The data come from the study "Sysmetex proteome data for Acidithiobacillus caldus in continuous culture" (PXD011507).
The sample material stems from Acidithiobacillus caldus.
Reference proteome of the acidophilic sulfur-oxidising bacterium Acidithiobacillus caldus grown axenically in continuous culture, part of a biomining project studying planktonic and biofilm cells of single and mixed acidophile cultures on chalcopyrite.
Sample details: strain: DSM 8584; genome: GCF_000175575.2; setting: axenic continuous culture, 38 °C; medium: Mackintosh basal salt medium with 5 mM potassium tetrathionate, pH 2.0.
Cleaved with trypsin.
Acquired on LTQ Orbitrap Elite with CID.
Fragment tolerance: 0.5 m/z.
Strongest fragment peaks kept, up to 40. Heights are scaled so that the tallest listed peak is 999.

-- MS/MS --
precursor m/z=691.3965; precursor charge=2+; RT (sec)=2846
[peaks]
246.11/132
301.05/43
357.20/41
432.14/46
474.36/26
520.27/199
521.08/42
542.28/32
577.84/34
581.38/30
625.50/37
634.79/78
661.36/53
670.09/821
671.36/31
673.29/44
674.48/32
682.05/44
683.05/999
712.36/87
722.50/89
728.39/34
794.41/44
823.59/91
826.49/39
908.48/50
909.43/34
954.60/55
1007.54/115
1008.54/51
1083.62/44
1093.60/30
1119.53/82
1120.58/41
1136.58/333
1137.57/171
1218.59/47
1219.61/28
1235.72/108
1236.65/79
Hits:
- (+43.01)-AIDNVRPVVEVK (highly likely)
Elemental formula: C60H104N18O19 | Monoisotopic mass: 1380.7725 Da | Precursor error: +4.3 ppm | Share of listed intensity explained: 35% | Bonds covered: 8 of 11 | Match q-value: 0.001 | Species: Acidithiobacillus caldus | Stretches of unproven order: A1-I2, N4-V5, P7-V8
Peaks accounted for:
| m/z | ion |
|---|---|
| 246.11 | y2 |
| 357.20 | y3-H2O |
| 474.36 | y4 |
| 520.27 | y9²⁺ |
| 577.84 | y10²⁺ |
| 712.36 | b6 |
| 826.49 | y7 |
| 908.48 | b8 |
| 909.43 | b8 iso1 |
| 1007.54 | b9 |
| 1008.54 | b9 iso1 |
| 1119.53 | b10-NH3 |
| 1120.58 | b10-NH3 iso1 |
| 1136.58 | b10 |
| 1218.59 | b11-NH3 |
| 1219.61 | b11-NH3 iso1 |
| 1235.72 | b11 |
| 1236.65 | b11 iso1 |